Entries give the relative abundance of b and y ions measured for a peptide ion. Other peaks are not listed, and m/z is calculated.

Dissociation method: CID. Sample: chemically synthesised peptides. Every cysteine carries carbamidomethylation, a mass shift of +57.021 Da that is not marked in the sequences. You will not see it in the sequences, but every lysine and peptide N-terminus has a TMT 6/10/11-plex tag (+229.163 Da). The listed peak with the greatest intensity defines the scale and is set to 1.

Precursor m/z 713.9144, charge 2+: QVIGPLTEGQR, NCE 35
> 358.23 0.74 "b_1"
> 360.20 0.38 "y_3"
> 429.23 0.21 "y_8^2"
> 457.30 0.76 "b_2"
> 489.24 0.04 "y_4"
> 570.38 0.71 "b_3"
> 590.29 0.06 "y_5"
> 627.40 0.39 "b_4"
> 703.37 0.02 "y_6"
> 724.46 0.01 "b_5"
> 800.43 0.33 "y_7"
> 837.54 0.21 "b_6"
> 857.45 1.00 "y_8"
> 938.59 0.14 "b_7"
> 970.53 0.84 "y_9"
> 1067.63 0.40 "b_8"
> 1069.60 0.66 "y_10"
> 1124.65 0.06 "b_9"
> 1252.71 0.15 "b_10"

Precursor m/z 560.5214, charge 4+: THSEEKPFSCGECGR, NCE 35
> 175.12 0.04 "y_1"
> 232.14 0.03 "y_2"
> 234.64 0.06 "b_2^2"
> 278.16 0.09 "b_3^2"
> 289.62 0.03 "y_5^2"
> 331.22 0.04 "b_1"
> 342.68 0.11 "b_4^2"
> 369.64 0.10 "y_6^2"
> 390.89 0.84 "b_6^3"
> 392.17 0.19 "y_3"
> 407.20 0.17 "b_5^2"
> 413.15 0.07 "y_7^2"
> 423.24 0.17 "b_7^3"
> 468.28 0.31 "b_2"
> 472.26 0.34 "b_8^3"
> 476.23 0.07 "y_10^3"
> 486.69 0.06 "y_8^2"
> 501.27 0.29 "b_9^3"
> 519.24 0.09 "y_11^3"
> 521.21 0.17 "y_4"
> 535.21 0.94 "y_9^2"
> 554.62 0.16 "b_10^3"
> 573.62 0.07 "b_11^3"
> 578.24 0.47 "y_5"
> 585.83 1.00 "b_6^2"
> 591.27 0.14 "y_13^3"
> 616.64 0.17 "b_12^3"
> 634.36 0.06 "b_7^2"
> 636.96 0.06 "y_14^3"
> 669.98 0.07 "b_13^3"
> 684.35 0.04 "b_4"
> 688.99 0.13 "b_14^3"
> 707.89 0.17 "b_8^2"
> 713.84 0.13 "y_10^2"
> 738.27 0.23 "y_6"
> 751.41 0.11 "b_9^2"
> 778.36 0.26 "y_11^2"
> 813.39 0.04 "b_5"
> 825.30 0.30 "y_7"
> 831.42 0.04 "b_10^2"
> 842.88 0.13 "y_12^2"
> 859.93 0.03 "b_11^2"
> 886.40 0.07 "y_13^2"
> 924.45 0.01 "b_12^2"
> 972.37 0.04 "y_8"
> 1069.42 0.17 "y_9"

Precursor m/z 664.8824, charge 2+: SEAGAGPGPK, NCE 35
> 317.20 0.18 "b_1"
> 376.28 0.13 "y_1"
> 446.24 0.58 "b_2"
> 473.33 0.70 "y_2"
> 506.78 0.05 "y_9^2"
> 517.28 0.51 "b_3"
> 530.35 0.21 "y_3"
> 574.30 0.54 "b_4"
> 627.40 0.99 "y_4"
> 645.34 0.92 "b_5"
> 684.42 1.00 "y_5"
> 702.36 0.80 "b_6"
> 755.46 0.26 "y_6"
> 799.41 0.04 "b_7"
> 812.48 0.57 "y_7"
> 856.44 0.38 "b_8"
> 883.52 0.60 "y_8"
> 953.49 0.05 "b_9"
> 1012.56 0.17 "y_9"

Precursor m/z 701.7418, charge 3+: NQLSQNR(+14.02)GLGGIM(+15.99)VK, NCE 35
> 311.69 0.03 "y_3^2"
> 344.21 0.03 "b_1"
> 368.24 0.02 "y_4^2"
> 376.28 0.15 "y_1"
> 425.26 0.01 "y_6^2"
> 472.27 0.08 "b_2"
> 475.34 0.08 "y_2"
> 481.80 0.03 "y_7^2"
> 510.31 0.05 "y_8^2"
> 542.81 0.11 "b_7^2"
> 571.32 0.07 "b_8^2"
> 585.36 0.09 "b_3"
> 595.37 0.01 "y_9^2"
> 622.38 0.12 "y_3"
> 627.86 0.08 "b_9^2"
> 652.39 1.00 "y_10^2"
> 656.37 0.10 "b_10^2"
> 672.39 0.15 "b_4"
> 684.88 0.13 "b_11^2"
> 735.46 0.03 "y_4"
> 741.42 0.12 "b_12^2"
> 759.93 0.10 "y_12^2"
> 792.49 0.04 "y_5"
> 800.45 0.04 "b_5"
> 814.94 0.06 "b_13^2"
> 816.48 0.12 "y_13^2"
> 849.51 0.11 "y_6"
> 864.47 0.04 "b_14^2"
> 880.51 0.08 "y_14^2"
> 914.49 0.08 "b_6"
> 962.59 0.04 "y_7"
> 1019.61 0.06 "y_8"
> 1084.61 0.01 "b_7"

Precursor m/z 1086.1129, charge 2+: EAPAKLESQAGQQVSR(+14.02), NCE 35
> 359.21 0.11 "b_1"
> 430.25 0.13 "b_2"
> 503.29 0.02 "y_4"
> 527.30 0.01 "b_3"
> 598.34 0.04 "b_4"
> 631.35 0.01 "y_5"
> 688.37 0.10 "y_6"
> 706.91 0.03 "b_9^2"
> 742.43 0.05 "b_10^2"
> 759.41 0.11 "y_7"
> 770.94 0.02 "b_11^2"
> 787.45 0.04 "y_12^2"
> 822.97 0.03 "y_13^2"
> 834.97 0.12 "b_12^2"
> 871.49 0.60 "y_14^2"
> 887.47 0.05 "y_8"
> 899.00 0.23 "b_13^2"
> 907.01 1.00 "y_15^2"
> 948.53 0.25 "b_14^2"
> 955.60 0.23 "b_5"
> 974.50 0.42 "y_9"
> 992.05 0.17 "b_15^2"
> 1068.68 0.28 "b_6"
> 1103.54 0.12 "y_10"
> 1197.72 0.30 "b_7"
> 1216.63 0.18 "y_11"
> 1284.76 0.05 "b_8"
> 1412.81 0.07 "b_9"
> 1483.85 0.07 "b_10"
> 1540.87 0.02 "b_11"
> 1573.89 0.03 "y_12"
> 1644.92 0.01 "y_13"
> 1668.93 0.06 "b_12"
> 1741.98 0.22 "y_14"
> 1796.99 0.02 "b_13"
> 1813.01 0.06 "y_15"
> 1896.06 0.01 "b_14"
> 1983.09 0.03 "b_15"

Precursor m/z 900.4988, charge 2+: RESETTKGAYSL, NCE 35
> 386.27 0.15 "b_1"
> 515.31 0.10 "b_2"
> 602.35 0.07 "b_3"
> 643.35 0.02 "y_10^2"
> 645.87 0.32 "b_7^2"
> 674.39 0.21 "b_8^2"
> 707.87 0.01 "y_11^2"
> 709.90 0.85 "b_9^2"
> 731.39 0.36 "b_4"
> 791.44 1.00 "b_10^2"
> 832.44 0.04 "b_5"
> 834.95 0.87 "b_11^2"
> 867.51 0.17 "y_6"
> 933.48 0.04 "b_6"
> 968.56 0.11 "y_7"
> 1069.61 0.44 "y_8"
> 1198.65 0.04 "y_9"
> 1285.68 0.22 "y_10"
> 1290.74 0.02 "b_7"
> 1414.73 0.16 "y_11"
> 1418.80 0.02 "b_9"
> 1581.86 0.02 "b_10"

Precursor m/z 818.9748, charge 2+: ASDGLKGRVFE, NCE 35
> 301.21 0.07 "b_1"
> 388.24 0.04 "b_2"
> 482.79 0.01 "y_6^2"
> 503.27 0.81 "b_3"
> 515.82 0.02 "b_6^2"
> 544.33 0.02 "b_7^2"
> 550.30 0.02 "y_4"
> 560.29 0.05 "b_4"
> 567.85 1.00 "y_8^2"
> 607.32 0.06 "y_5"
> 622.38 0.27 "b_8^2"
> 625.36 0.04 "y_9^2"
> 668.87 0.05 "y_10^2"
> 671.91 0.18 "b_9^2"
> 673.37 0.05 "b_5"
> 745.45 0.55 "b_10^2"
> 964.58 0.05 "y_6"
> 1030.63 0.05 "b_6"
> 1077.66 0.03 "y_7"
> 1087.65 0.01 "b_7"
> 1134.68 0.97 "y_8"
> 1249.71 0.05 "y_9"
> 1336.74 0.08 "y_10"

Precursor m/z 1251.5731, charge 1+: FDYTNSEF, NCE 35
> 377.24 0.04 "b_1"
> 492.27 0.49 "b_2"
> 655.33 0.19 "b_3"
> 756.38 0.21 "b_4"
> 870.42 0.36 "b_5"
> 957.45 0.33 "b_6"
> 1086.49 1.00 "b_7"

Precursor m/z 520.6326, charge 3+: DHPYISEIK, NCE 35
> 290.16 0.05 "b_3^2"
> 345.20 0.03 "b_1"
> 353.22 0.01 "y_4^2"
> 371.69 0.59 "b_4^2"
> 376.28 0.51 "y_1"
> 409.76 0.04 "y_5^2"
> 428.23 1.00 "b_5^2"
> 471.75 0.21 "b_6^2"
> 482.26 0.56 "b_2"
> 489.36 0.51 "y_2"
> 491.29 0.02 "y_6^2"
> 536.27 0.38 "b_7^2"
> 539.82 0.25 "y_7^2"
> 579.31 0.08 "b_3"
> 592.81 0.20 "b_8^2"
> 618.40 0.17 "y_3"
> 705.43 0.63 "y_4"
> 742.37 0.07 "b_4"
> 818.52 0.26 "y_5"
> 855.46 0.03 "b_5"

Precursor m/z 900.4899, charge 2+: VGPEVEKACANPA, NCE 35
> 301.15 0.02 "y_3"
> 329.24 0.03 "b_1"
> 386.26 0.02 "b_2"
> 599.37 0.13 "b_7^2"
> 612.36 0.05 "b_4"
> 634.88 0.04 "b_8^2"
> 711.42 0.03 "b_5"
> 714.90 0.12 "b_9^2"
> 736.37 0.05 "y_12^2"
> 750.42 0.10 "b_10^2"
> 807.44 1.00 "b_11^2"
> 840.47 0.05 "b_6"
> 855.97 0.10 "b_12^2"
> 960.51 0.04 "y_7"
> 1089.56 0.03 "y_8"
> 1188.62 0.03 "y_9"
> 1197.72 0.02 "b_7"
> 1268.76 0.02 "b_8"
> 1414.72 0.02 "y_11"
> 1471.74 0.06 "y_12"
> 1499.83 0.01 "b_10"
> 1613.87 0.01 "b_11"

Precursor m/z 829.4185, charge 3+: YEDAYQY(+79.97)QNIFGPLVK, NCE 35
> 343.24 0.20 "y_4^2"
> 371.75 0.03 "y_5^2"
> 376.28 0.77 "y_1"
> 445.29 0.14 "y_6^2"
> 475.34 0.17 "y_2"
> 501.83 0.03 "y_7^2"
> 558.85 0.06 "y_8^2"
> 588.43 0.09 "y_3"
> 622.88 0.06 "y_9^2"
> 637.30 0.03 "b_3"
> 685.48 0.66 "y_4"
> 708.34 0.09 "b_4"
> 742.50 1.00 "y_5"
> 744.40 0.23 "y_10^2"
> 808.43 0.34 "y_11^2"
> 871.40 0.06 "b_5"
> 889.57 0.83 "y_6"
> 925.48 0.03 "y_13^2"
> 999.46 0.11 "b_6"
> 1002.65 0.09 "y_7"
> 1047.51 0.06 "y_15^2"
> 1116.70 0.06 "y_8"
> 1242.49 0.06 "b_7"
> 1244.76 0.03 "y_9"
> 1370.55 0.03 "b_8"
> 1484.59 0.06 "b_9"
> 1597.68 0.09 "b_10"
> 1801.77 0.03 "b_12"

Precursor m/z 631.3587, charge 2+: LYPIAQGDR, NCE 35
> 238.12 0.01 "y_4^2"
> 330.18 0.05 "y_6^2"
> 343.25 0.62 "b_1"
> 347.17 0.03 "y_3"
> 460.24 0.02 "y_8^2"
> 475.23 0.04 "y_4"
> 506.32 0.74 "b_2"
> 546.26 0.11 "y_5"
> 603.37 0.09 "b_3"
> 659.35 0.06 "y_6"
> 716.45 0.31 "b_4"
> 756.40 1.00 "y_7"
> 787.49 0.23 "b_5"
> 915.55 0.19 "b_6"
> 919.46 0.76 "y_8"
> 972.57 0.04 "b_7"
> 1087.60 0.53 "b_8"

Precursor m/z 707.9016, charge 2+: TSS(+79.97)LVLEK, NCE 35
> 331.22 0.17 "b_1"
> 359.24 0.03 "y_4^2"
> 376.28 0.75 "y_1"
> 415.78 0.01 "y_5^2"
> 418.25 0.18 "b_2"
> 505.32 0.51 "y_2"
> 585.25 0.03 "b_3"
> 618.40 1.00 "y_3"
> 717.47 0.47 "y_4"
> 797.40 0.54 "b_5"
> 830.55 0.95 "y_5"
> 910.48 0.24 "b_6"
> 997.55 0.06 "y_6"
> 1039.53 0.32 "b_7"
> 1084.59 0.07 "y_7"

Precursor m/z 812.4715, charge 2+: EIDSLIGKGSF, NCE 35
> 359.21 0.26 "b_1"
> 472.30 0.12 "b_2"
> 587.32 1.00 "b_3"
> 657.91 0.58 "b_8^2"
> 667.40 0.07 "y_4"
> 674.36 0.27 "b_4"
> 686.42 0.22 "b_9^2"
> 724.42 0.43 "y_5"
> 729.93 0.02 "b_10^2"
> 787.44 0.20 "b_5"
> 837.50 0.17 "y_6"
> 900.52 0.19 "b_6"
> 950.59 0.05 "y_7"
> 957.55 0.05 "b_7"
> 1037.62 0.50 "y_8"
> 1152.65 0.08 "y_9"
> 1265.73 0.05 "y_10"